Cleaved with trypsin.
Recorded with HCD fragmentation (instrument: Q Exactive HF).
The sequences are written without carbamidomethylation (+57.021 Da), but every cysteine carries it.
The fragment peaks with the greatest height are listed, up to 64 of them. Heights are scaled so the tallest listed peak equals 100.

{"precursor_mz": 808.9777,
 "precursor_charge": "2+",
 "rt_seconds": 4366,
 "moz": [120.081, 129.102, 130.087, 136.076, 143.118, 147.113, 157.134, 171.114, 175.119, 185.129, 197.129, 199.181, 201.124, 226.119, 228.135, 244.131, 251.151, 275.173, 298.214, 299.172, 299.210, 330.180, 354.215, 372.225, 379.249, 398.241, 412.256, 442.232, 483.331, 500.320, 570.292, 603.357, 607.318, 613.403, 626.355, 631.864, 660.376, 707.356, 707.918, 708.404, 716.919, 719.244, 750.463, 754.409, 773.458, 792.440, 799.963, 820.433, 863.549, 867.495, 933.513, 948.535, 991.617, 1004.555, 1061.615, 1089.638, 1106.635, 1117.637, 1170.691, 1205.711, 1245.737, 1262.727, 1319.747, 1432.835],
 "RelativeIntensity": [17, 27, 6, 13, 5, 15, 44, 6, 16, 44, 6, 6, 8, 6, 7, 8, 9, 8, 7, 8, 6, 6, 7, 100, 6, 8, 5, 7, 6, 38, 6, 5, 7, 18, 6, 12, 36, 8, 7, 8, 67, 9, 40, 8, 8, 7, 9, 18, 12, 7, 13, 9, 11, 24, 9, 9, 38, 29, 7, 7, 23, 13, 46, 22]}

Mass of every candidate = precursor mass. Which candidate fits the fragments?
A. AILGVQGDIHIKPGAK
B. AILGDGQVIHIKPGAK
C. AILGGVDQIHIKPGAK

C, peptide AILGGVDQIHIKPGAK. Number of matched b and y ions: 21 for A, 21 for B and 27 for C.

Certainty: very strong, 99%
Explained peaks: 372.225 y(4)+, 716.919 y(14)++, 1319.747 y(13)+, 185.129 b(2)+, 157.134 a(2)+, 750.463 y(7)+, 500.320 y(5)+, 1106.635 y(10)+, 660.376 y(13)++, 1117.637 b(11)+, 129.102 y(1)-H2O+, 1004.555 b(10)+, 1245.737 b(12)+, 1432.835 y(14)+, 613.403 y(6)+, 147.113 y(1)+, 1262.727 y(12)+, 863.549 y(8)+, 631.864 y(12)++, 991.617 y(9)+, 1089.638 a(11)+, 251.151 int IH, 754.409 b(8)+, 201.124 y(2)-NH3+, 275.173 y(3)+, 773.458 y(15)++, 708.404 y(14)-NH3++, 354.215 y(4)-H2O+, 867.495 b(9)+, 228.135 int LGG, 1205.711 y(11)+, 298.214 b(3)+, 707.918 y(14)-H2O++, 130.087 y(1)-NH3+, 379.249 int HIK, 226.119 int PGA, 626.355 b(7)+, 171.114 int LG, 603.357 y(11)++, 412.256 b(5)+, 143.118 int LG-CO